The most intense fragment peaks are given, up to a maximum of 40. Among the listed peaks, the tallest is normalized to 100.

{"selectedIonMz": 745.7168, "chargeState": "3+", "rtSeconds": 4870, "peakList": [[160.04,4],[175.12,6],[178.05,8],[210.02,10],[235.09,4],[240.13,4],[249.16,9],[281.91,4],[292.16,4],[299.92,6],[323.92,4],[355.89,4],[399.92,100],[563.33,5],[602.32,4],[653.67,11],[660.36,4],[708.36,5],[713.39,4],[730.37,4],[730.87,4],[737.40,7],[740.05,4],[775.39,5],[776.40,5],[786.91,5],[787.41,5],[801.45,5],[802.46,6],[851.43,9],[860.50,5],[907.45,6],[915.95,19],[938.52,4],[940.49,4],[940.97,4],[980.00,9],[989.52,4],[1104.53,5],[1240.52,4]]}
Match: LYKEELEQTYHAKLENAR
Confidence: 99%
PTMs: none; Mass error: -2.0 ppm; Matched intensity: 34%; Neutral mass: 2234.129 Da; Order not fixed by the main ion series: L1-Y2, E7-Y10, A12-K13, L14-A17
Peak annotations:
  175.12 y(1)
  249.16 a(2)
  602.32 y(5)
  653.67 y(16)+++
  713.39 y(6)-NH3
  730.37 y(12)++
  730.87 y(12)++ isotope
  740.05 precursor-NH3+++
  786.91 y(13)++
  787.41 y(13)++ isotope
  801.45 y(7)
  851.43 y(14)++
  907.45 y(15)-NH3++
  915.95 y(15)++
  938.52 y(8)
  980.00 y(16)++

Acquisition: Species in the dataset: Homo sapiens and Mus musculus. Proteolysis was carried out with trypsin. MS/MS acquired on Q Exactive.